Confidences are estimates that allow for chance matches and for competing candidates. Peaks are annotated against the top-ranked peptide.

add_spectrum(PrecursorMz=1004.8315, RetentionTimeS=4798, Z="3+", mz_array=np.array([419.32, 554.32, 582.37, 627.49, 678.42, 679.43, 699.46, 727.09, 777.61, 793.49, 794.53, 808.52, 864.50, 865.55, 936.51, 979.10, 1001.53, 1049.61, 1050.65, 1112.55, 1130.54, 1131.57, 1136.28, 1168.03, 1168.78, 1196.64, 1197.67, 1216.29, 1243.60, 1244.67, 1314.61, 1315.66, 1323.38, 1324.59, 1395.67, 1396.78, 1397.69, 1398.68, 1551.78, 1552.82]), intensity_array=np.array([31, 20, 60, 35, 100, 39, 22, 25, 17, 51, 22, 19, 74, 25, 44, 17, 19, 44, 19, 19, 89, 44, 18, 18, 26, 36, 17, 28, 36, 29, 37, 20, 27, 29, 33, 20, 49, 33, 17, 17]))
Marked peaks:
| m/z | ion |
|---|---|
| 419.32 | b1 |
| 554.32 | a2 |
| 582.37 | b2 |
| 627.49 | b8^2 |
| 678.42 | y6 |
| 727.09 | b11^2 |
| 793.49 | y7 |
| 794.53 | y7 isotope |
| 808.52 | b4 |
| 864.50 | y8 |
| 865.55 | y8 isotope |
| 936.51 | b5 |
| 1001.53 | y9 |
| 1049.61 | b6 |
| 1050.65 | b6 isotope |
| 1112.55 | y10-18 |
| 1130.54 | y10 |
| 1131.57 | y10 isotope |
| 1168.03 | b19^2 or y22^2 |
| 1196.64 | b7 |
| 1197.67 | b7 isotope |
| 1216.29 | y23^2 |
| 1243.60 | y11 |
| 1244.67 | y11 isotope |
| 1314.61 | y12 |
| 1315.66 | y12 isotope |
| 1324.59 | b9 |
| 1395.67 | b10 |
| 1396.78 | b10 isotope |
| 1551.78 | b12 |
| 1552.82 | b12 isotope |
Possible sequences:
* [+304.2054]-NYPEQLFGAAGVM[+15.9949]AIEHADFAGVER: 99%
Modifications: an iTRAQ 8-plex tag on the N-terminus and oxidation on M13
Molecular formula: C127[13C]7H202N35[15N]O41S
Precursor error: -0.9 ppm
Intensity explained: 81%
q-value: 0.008
Protein: T-complex protein 1 subunit beta (Cct2, Q5XIM9)
Protein positions: 298-322
Observed mass: 3011.473 Da
Residues the ladder does not order: P3-E4, F20-R25

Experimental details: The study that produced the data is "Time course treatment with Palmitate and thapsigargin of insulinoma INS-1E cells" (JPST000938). The analysed material came from Rattus rattus. The proteins underwent trypsin digestion. Run on LTQ Orbitrap Velos, fragmented with CID. Fragment tolerance: 0.5 m/z.